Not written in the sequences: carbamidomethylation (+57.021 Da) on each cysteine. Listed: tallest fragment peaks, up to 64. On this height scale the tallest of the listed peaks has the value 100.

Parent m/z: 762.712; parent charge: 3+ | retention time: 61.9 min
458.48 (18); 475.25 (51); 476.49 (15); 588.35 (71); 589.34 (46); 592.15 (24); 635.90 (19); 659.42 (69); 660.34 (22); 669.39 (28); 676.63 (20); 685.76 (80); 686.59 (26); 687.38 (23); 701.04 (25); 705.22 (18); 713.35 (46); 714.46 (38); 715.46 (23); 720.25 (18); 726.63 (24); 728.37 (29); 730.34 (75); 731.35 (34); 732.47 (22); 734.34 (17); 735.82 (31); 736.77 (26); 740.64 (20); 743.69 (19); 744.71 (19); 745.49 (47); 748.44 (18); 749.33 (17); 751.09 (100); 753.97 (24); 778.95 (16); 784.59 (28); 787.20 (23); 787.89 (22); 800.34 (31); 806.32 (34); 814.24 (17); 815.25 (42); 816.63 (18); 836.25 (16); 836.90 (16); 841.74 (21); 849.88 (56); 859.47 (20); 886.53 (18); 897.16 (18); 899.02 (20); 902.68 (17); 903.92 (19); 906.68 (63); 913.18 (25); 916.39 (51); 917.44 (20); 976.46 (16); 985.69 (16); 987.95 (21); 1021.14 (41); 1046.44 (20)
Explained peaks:
475.25  y4
588.35  y5 +L
659.42  y6 +A
730.34  y7 +A
859.47  y8 +E
916.39  y9 +G
836.90  y16^2
713.35  b7
784.59  b8 +A
685.76  b13^2
849.88  b17^2
906.68  b18^2 +L
1021.14  b20^2 +ND
660.34  y6 iso1
731.35  y7 iso1
917.44  y9 iso1
Best match: TKLEAAVAEAEQ[+0.9840]QGEAALNDAR
Reliability: low, 55%
Alternative assignments: TKLEAAVAEAEQQ[+0.9840]GEAALNDAR - low, 40%
Neutral mass: 2285.114 Da

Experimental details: The sample material stems from Canis lupus familiaris. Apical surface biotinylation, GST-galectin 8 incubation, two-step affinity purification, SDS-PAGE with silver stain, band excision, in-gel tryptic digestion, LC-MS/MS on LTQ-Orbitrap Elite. The sample: treatment: GST-galectin 8 pull-down; extract: apical biotinylation and two-step affinity purification. Digested with trypsin. The instrument in this experiment was LTQ Orbitrap Elite; ions were fragmented by CID. MS2 resolution: low (0.5 m/z tolerance).